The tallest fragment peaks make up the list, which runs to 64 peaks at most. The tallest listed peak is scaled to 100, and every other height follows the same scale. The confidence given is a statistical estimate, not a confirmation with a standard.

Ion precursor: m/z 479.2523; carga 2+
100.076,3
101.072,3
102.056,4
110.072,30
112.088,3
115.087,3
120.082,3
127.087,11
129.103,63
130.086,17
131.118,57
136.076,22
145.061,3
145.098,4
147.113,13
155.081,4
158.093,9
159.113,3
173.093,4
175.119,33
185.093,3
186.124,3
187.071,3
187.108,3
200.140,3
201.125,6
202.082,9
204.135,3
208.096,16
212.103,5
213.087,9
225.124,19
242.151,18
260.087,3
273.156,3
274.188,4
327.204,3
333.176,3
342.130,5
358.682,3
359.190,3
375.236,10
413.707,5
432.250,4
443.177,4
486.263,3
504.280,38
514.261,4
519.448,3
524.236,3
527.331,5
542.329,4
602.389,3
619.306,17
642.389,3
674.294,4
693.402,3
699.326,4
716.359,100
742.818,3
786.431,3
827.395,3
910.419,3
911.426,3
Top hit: LQPDETVR (prob. 0.99)
PTMs: none
Precursor error: -2.8 ppm
Matched intensity: 46%
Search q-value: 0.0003
Protein: Cell division control protein 10 (NCU03515, Q1K4P2)
Protein positions: 66-73
Protein's organism: Neurospora crassa
Observed mass: 956.490 Da
Order not shown by the fragments: L1-Q2
Fragment annotation:
100.076,3 [?]
101.072,3 [immonium Q]
102.056,4 [immonium E]
110.072,30 [?]
112.088,3 [immonium R-NH3]
115.087,3 [?]
120.082,3 [?]
127.087,11 [?]
129.103,63 [?]
130.086,17 [?]
131.118,57 [?]
136.076,22 [?]
145.061,3 [?]
145.098,4 [?]
147.113,13 [?]
155.081,4 [?]
158.093,9 [y1-NH3]
159.113,3 [?]
173.093,4 [?]
175.119,33 [y1]
185.093,3 [int. PD-CO]
186.124,3 [?]
187.071,3 [?]
187.108,3 [?]
200.140,3 [?]
201.125,6 [int. TV]
202.082,9 [?]
204.135,3 [?]
208.096,16 [?]
212.103,5 [?]
213.087,9 [int. PD]
225.124,19 [b2-NH3]
242.151,18 [b2]
260.087,3 [?]
273.156,3 [?]
274.188,4 [y2]
327.204,3 [?]
333.176,3 [?]
342.130,5 [int. PDE]
358.682,3 [y6++]
359.190,3 [?]
375.236,10 [y3]
413.707,5 [y7-H2O++]
432.250,4 [?]
443.177,4 [int. PDET]
486.263,3 [y4-H2O]
504.280,38 [y4]
514.261,4 [?]
519.448,3 [?]
524.236,3 [?]
527.331,5 [?]
542.329,4 [?]
602.389,3 [?]
619.306,17 [y5]
642.389,3 [?]
674.294,4 [?]
693.402,3 [?]
699.326,4 [y6-NH3]
716.359,100 [y6]
742.818,3 [?]
786.431,3 [?]
827.395,3 [y7-NH3]
910.419,3 [?]
911.426,3 [?]

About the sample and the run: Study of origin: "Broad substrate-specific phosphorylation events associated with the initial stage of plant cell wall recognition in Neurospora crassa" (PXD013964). Sampled organism(s): Neurospora crassa. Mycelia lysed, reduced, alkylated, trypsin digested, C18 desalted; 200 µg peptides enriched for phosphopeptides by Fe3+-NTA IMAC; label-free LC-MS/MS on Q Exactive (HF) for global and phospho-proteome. The peptides come from proteins digested with trypsin.